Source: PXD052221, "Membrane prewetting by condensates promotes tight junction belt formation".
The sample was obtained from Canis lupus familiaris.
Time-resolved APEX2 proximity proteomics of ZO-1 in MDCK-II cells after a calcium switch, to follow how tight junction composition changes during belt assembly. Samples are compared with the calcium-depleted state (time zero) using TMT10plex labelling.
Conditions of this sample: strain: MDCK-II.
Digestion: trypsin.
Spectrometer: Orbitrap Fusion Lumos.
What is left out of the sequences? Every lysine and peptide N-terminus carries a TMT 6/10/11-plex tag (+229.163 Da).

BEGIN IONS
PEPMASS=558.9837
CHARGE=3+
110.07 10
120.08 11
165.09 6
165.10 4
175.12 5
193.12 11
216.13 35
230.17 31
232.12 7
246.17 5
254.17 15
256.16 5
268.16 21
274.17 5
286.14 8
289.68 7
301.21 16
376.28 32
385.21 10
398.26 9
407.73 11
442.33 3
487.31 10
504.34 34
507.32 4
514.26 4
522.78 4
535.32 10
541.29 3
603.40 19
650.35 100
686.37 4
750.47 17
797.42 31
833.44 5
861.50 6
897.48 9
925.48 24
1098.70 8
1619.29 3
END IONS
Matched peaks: 376.28 y1+; 504.34 y2+; 603.40 y3+; 750.47 y4+; 301.21 b1+; 398.26 b2+; 535.32 b3+; 268.16 b3++; 650.35 b4+; 797.42 b5+; 925.48 b6+; 487.31 y2-NH3+; 861.50 y5-NH3+; 507.32 a3+; 897.48 a6+; 110.07 Imm-H; 120.08 Imm-F; 230.17 whole tag
Best hit: APHDFQFVQK, 0.99
Mods: only the fixed ones | Elemental formula: C73[13C]8H121N17[15N]2O19 | Share of listed intensity explained: 70% | Bond coverage: 9 of 9 | Precursor neutral mass: 1673.929 Da | Stretches of unproven order: none